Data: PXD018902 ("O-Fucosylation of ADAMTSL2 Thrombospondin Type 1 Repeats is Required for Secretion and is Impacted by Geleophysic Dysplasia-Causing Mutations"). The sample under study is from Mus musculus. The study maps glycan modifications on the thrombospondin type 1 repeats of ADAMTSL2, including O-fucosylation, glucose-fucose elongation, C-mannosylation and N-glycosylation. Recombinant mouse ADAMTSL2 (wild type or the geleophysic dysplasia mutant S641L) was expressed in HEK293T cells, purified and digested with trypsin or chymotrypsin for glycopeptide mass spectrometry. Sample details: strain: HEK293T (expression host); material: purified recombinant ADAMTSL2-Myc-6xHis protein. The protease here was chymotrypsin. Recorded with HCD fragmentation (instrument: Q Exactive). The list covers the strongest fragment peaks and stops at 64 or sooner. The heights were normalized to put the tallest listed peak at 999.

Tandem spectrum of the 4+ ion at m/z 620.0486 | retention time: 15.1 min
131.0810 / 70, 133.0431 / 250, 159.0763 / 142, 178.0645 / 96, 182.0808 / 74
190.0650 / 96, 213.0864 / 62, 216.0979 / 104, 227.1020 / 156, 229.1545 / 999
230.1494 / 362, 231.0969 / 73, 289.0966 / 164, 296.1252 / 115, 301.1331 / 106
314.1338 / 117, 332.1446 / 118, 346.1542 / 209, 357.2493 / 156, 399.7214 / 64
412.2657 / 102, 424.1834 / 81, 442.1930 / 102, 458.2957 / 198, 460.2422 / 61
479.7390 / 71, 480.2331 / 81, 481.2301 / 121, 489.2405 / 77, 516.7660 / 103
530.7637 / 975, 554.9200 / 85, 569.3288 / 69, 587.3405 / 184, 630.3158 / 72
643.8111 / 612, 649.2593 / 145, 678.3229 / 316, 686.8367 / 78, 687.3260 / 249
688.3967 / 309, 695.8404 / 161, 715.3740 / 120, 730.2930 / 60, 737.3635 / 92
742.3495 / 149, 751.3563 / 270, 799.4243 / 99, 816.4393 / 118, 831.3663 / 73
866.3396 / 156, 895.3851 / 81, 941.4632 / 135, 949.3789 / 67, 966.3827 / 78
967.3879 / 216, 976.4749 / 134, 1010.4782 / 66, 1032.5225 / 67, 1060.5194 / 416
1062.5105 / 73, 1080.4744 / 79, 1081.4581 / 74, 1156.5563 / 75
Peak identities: [(133.0431, "imm C(cam)"), (190.0650, "a1"), (213.0864, "internal-TE-H2O"), (216.0979, "internal-SQ"), (227.1020, "internal-PE"), (229.1545, "y2"), (230.1494, "internal-KT"), (231.0969, "internal-TE"), (289.0966, "internal-QC[Carbamidomethyl]"), (296.1252, "internal-PES-H2O"), (314.1338, "internal-PES"), (332.1446, "internal-TET"), (346.1542, "b2"), (357.2493, "y3"), (399.7214, "y7-H2O++"), (412.2657, "internal-GRVV"), (442.1930, "internal-PESQ"), (458.2957, "y4"), (460.2422, "internal-TETK"), (479.7390, "y8-H2O++"), (480.2331, "y8-NH3++"), (481.2301, "b8++"), (530.7637, "b9++"), (569.3288, "y5-H2O"), (587.3405, "y5"), (643.8111, "b11++"), (649.2593, "b5"), (678.3229, "b12-H2O++"), (687.3260, "b12++"), (742.3495, "b13-H2O++"), (751.3563, "b13++"), (799.4243, "y7-NH3"), (816.4393, "y7"), (831.3663, "b14++"), (976.4749, "y8"), (1032.5225, "a9"), (1060.5194, "b9")]
Best candidate: [Carbamidomethyl]-C[Carbamidomethyl]KTSDGRVVPESQC[Carbamidomethyl]QTETKPL - 40%; else C[Carbamidomethyl]K[Carbamidomethyl]TSDGRVVPESQC[Carbamidomethyl]QTETKPL - 35%
Localization is not certain.